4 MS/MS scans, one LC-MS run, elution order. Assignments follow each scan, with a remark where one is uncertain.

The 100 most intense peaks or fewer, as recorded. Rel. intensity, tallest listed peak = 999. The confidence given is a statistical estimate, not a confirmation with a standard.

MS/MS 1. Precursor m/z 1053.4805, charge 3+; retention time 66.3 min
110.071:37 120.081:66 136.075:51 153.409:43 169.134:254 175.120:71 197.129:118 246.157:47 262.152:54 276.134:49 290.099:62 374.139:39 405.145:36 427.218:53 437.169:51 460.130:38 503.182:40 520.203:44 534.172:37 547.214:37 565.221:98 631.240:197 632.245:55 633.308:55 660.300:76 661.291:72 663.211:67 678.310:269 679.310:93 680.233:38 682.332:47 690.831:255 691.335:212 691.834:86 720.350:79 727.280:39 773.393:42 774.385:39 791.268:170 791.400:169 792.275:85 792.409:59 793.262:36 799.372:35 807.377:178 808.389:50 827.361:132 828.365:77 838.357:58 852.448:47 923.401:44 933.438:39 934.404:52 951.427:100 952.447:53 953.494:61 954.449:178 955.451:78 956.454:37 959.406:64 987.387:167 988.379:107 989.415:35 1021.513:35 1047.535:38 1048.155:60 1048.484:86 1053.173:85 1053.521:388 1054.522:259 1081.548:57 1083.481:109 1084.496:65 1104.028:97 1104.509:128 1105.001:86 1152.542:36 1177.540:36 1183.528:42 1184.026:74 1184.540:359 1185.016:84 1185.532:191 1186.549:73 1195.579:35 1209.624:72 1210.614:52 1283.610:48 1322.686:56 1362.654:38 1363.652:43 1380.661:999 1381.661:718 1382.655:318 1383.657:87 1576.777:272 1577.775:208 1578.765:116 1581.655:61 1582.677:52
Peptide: SSDFQLIC[Carbamidomethyl]PEM[Oxidation]EQPVPVTEFSSC[Carbamidomethyl]NLAR with an M+1 precursor
Reliability: 90%
Could also be: SSDFQLIC[Carbamidomethyl]P[Oxidation]EMEQPVPVTEFSSC[Carbamidomethyl]NLAR with an M+1 precursor 10%
Localization is not certain.
Chemical formula: C134H209N35O47S3 | Backbone bonds with an ion: 18 of 26 | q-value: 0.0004 | Residues the ladder does not order: S1-D3, P9-E10, M11-Q13, P14-V15, C23-L25
Annotated peaks, taking the likeliest candidate: 175.12 [y1], 246.16 [y2], 633.31 [y5], 720.35 [y6], 807.38 [y7], 954.45 [y8], 1083.48 [y9], 1184.54 [y10], 1283.61 [y11], 1380.66 [y12], 690.83 [y12^2], 1576.78 [y14], 1104.03 [y19^2], 1184.03 [y20^2], 290.10 [b3], 437.17 [b4], 565.22 [b5], 678.31 [b6], 791.40 [b7], 951.43 [b8], 1177.54 [b10], 1581.66 [b13], 1362.65 [y12-H2O], 1363.65 [y12-NH3], 682.33 [y12-NH3^2], 547.21 [b5-H2O], 660.30 [b6-H2O], 661.29 [b6-NH3], 773.39 [b7-H2O], 934.40 [b8-NH3], 169.13 [internal-PV-CO], 197.13 [internal-PV], 276.13 [internal-FQ], 374.14 [internal-PEM[Oxidation]], 405.15 [internal-M[Oxidation]EQ], 427.22 [internal-PVTE], 503.18 [internal-PEM[Oxidation]E], 534.17 [internal-C[Carbamidomethyl]PEM[Oxidation]], 631.24 [internal-PEM[Oxidation]EQ], 120.08 [imm(F)], 632.25 [internal-PEM[Oxidation]EQ+i], 679.31 [b6+i], 691.34 [y12^2+i], 691.83 [y12^2+2i], 792.41 [b7+i], 955.45 [y8+i], 956.45 [y8+2i], 1381.66 [y12+i], 1382.66 [y12+2i], 1383.66 [y12+3i], 1577.78 [y14+i]

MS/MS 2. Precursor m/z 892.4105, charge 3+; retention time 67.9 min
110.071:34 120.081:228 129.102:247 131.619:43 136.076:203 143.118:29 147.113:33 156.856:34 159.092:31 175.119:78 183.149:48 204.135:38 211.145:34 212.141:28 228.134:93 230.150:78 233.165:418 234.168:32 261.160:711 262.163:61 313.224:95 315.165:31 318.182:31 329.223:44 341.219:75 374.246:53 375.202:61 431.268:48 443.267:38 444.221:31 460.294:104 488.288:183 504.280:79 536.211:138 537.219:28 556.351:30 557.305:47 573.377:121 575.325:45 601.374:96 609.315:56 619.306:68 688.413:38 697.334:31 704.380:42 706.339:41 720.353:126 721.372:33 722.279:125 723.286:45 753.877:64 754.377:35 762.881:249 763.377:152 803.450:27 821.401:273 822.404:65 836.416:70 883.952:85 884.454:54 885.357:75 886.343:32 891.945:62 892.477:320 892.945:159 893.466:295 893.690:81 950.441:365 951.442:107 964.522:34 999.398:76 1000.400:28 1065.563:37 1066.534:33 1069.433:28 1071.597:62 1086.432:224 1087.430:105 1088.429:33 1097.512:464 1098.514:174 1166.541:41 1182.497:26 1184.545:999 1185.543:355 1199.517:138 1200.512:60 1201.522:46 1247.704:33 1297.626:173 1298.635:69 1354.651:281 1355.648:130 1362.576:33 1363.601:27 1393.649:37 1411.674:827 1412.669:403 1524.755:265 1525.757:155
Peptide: TKPISYLFDM[Oxidation]TYLSNYWGC[Carbamidomethyl]DGK
Reliability: 99%
Could also be: none
Chemical formula: C122H175N27O37S2 | Precursor mass error: +0.5 ppm | Backbone bonds with an ion: 10 of 21 | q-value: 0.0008 | Residues the ladder does not order: T1-K2, P3-D9, M10-T11, Y16-W17, G18-D20
Annotated peaks: 147.11 [y1], 204.14 [y2], 536.21 [y5], 885.36 [y7], 999.40 [y8], 1086.43 [y9], 1199.52 [y10], 1362.58 [y11], 230.15 [b2], 1065.56 [b9], 129.10 [y1-H2O], 1182.50 [y10-NH3], 212.14 [b2-H2O], 120.08 [imm(F)], 136.08 [imm(Y)], 159.09 [imm(W)], 537.22 [y5+i], 1000.40 [y8+i], 1087.43 [y9+i], 1088.43 [y9+2i], 1200.51 [y10+i], 1201.52 [y10+2i]

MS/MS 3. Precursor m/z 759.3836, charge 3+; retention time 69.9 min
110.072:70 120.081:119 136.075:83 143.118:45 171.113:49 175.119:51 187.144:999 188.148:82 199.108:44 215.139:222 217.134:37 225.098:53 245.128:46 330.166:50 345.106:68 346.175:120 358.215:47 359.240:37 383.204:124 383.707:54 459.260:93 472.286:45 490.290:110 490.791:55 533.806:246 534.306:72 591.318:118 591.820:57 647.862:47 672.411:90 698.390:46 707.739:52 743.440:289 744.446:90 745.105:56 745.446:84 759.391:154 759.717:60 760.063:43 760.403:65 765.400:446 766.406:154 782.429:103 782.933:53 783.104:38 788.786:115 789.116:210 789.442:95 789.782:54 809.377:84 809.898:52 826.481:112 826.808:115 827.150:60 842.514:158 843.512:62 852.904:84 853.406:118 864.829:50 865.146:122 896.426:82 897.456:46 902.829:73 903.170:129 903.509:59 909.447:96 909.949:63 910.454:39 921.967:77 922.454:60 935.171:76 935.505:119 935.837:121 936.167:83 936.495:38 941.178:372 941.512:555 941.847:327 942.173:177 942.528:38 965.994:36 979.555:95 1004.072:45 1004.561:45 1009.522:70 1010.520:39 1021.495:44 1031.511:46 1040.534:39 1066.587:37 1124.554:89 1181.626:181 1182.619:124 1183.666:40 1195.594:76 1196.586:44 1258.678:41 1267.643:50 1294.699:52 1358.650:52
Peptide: TPFLLSGTTYADLMPH[Carbamidomethyl]DLAR
Reliability: 65%
Could also be: TPFLLSGTTYADLMPHD[Carbamidomethyl]LAR 10%
Localization is not certain.
Annotated peaks, taking the likeliest candidate: 175.12 [y1], 359.24 [y3], 765.40 [y6], 383.20 [y6^2], 1009.52 [y8], 1124.55 [y9], 1195.59 [y10], 1358.65 [y11], 852.90 [y15^2], 909.45 [y16^2], 965.99 [y17^2], 199.11 [b2], 346.18 [b3], 459.26 [b4], 698.39 [b7-H2O], 171.11 [a2], 358.22 [internal-PFL], 110.07 [imm(H)], 120.08 [imm(F)], 136.08 [imm(Y)], 383.71 [y6^2+i], 766.41 [y6+i], 853.41 [y15^2+i], 909.95 [y16^2+i], 910.45 [y16^2+2i], 1010.52 [y8+i]

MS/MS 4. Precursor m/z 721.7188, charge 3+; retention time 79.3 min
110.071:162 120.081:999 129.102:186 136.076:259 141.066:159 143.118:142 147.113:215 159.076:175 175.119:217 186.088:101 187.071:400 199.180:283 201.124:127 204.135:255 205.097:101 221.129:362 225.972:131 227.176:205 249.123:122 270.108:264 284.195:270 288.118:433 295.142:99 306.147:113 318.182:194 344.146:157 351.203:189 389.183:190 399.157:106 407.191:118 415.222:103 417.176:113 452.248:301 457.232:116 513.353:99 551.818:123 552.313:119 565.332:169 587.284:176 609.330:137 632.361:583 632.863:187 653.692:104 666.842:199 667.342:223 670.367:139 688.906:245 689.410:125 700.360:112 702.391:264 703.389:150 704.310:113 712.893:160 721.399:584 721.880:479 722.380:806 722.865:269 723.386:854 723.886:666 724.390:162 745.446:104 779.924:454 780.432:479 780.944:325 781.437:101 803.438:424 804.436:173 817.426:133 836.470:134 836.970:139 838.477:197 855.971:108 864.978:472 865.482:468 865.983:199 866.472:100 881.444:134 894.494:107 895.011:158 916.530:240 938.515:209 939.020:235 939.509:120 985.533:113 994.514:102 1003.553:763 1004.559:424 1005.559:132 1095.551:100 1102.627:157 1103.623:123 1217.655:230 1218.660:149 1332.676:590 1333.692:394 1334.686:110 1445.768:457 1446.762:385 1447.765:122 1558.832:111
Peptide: AN[Deamidated]TFGLILDDVSLTHLTFGK
Reliability: 98%
Could also be: none
Chemical formula: C99H155N23O31 | Precursor mass error: +4.0 ppm | Backbone bonds with an ion: 18 of 19 | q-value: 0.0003 | Residues the ladder does not order: A1-N2
Annotated peaks: 147.11 [y1], 204.14 [y2], 351.20 [y3], 452.25 [y4], 565.33 [y5], 702.39 [y6], 803.44 [y7], 916.53 [y8], 1003.55 [y9], 1102.63 [y10], 551.82 [y10^2], 1217.66 [y11], 609.33 [y11^2], 1332.68 [y12], 666.84 [y12^2], 1445.77 [y13], 723.39 [y13^2], 1558.83 [y14], 779.92 [y14^2], 836.47 [y15^2], 864.98 [y16^2], 938.52 [y17^2], 187.07 [b2], 288.12 [b3], 129.10 [y1-H2O], 985.53 [y9-H2O], 855.97 [y16-H2O^2], 270.11 [b3-H2O], 417.18 [b4-H2O], 587.28 [b6-H2O], 700.36 [b7-H2O], 159.08 [a2], 199.18 [internal-LI-CO], 201.12 [internal-SL], 205.10 [internal-FG], 221.13 [internal-TF-CO], 227.18 [internal-LI], 249.12 [internal-TF], 284.20 [internal-GLI], 318.18 [internal-FGL], 344.15 [internal-LDD], 457.23 [internal-ILDD], 110.07 [imm(H)], 120.08 [imm(F)], 667.34 [y12^2+i], 703.39 [y6+i], 723.89 [y13^2+i], 724.39 [y13^2+2i], 780.43 [y14^2+i], 804.44 [y7+i], 836.97 [y15^2+i], 865.48 [y16^2+i], 865.98 [y16^2+2i], 939.02 [y17^2+i], 1004.56 [y9+i], 1005.56 [y9+2i], 1103.62 [y10+i], 1218.66 [y11+i], 1446.76 [y13+i], 1447.77 [y13+2i]

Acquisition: The origin of the sample is Scophthalmus maximus. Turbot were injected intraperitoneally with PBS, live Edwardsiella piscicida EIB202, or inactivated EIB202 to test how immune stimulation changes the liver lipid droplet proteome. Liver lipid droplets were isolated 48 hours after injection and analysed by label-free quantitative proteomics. The sample: material: liver lipid droplets; time: 48 hours post-injection; treatment: PBS injection (control). Proteolysis: trypsin. Recorded with HCD fragmentation (instrument: Q Exactive HF).